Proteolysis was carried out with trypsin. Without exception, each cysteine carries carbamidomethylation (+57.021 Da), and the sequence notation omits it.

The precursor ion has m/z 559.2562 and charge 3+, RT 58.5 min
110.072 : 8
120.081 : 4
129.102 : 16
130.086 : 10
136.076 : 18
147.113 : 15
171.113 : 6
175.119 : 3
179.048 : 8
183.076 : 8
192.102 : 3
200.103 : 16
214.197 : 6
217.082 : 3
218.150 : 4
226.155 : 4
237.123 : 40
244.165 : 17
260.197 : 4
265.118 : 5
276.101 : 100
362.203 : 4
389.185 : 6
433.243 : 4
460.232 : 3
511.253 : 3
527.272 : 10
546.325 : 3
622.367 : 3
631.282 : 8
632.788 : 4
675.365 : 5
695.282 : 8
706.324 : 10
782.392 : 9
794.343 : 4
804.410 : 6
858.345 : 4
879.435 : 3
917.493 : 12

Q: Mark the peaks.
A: {"147.113": "y1", "244.165": "y2", "622.367": "y6", "782.392": "y7", "460.232": "y8^2+", "632.788": "y11^2+", "706.324": "y12^2+", "265.118": "b2", "129.102": "y1-H2O", "130.086": "y1-NH3", "226.155": "y2-H2O", "237.123": "a2", "110.072": "imm(H)", "120.081": "imm(F)", "136.076": "imm(Y)"}

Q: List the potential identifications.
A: TYFDETHCAIGHPK
Certainty: 0.99

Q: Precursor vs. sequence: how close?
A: Expected m/z 559.2560; deviation +0.4 ppm.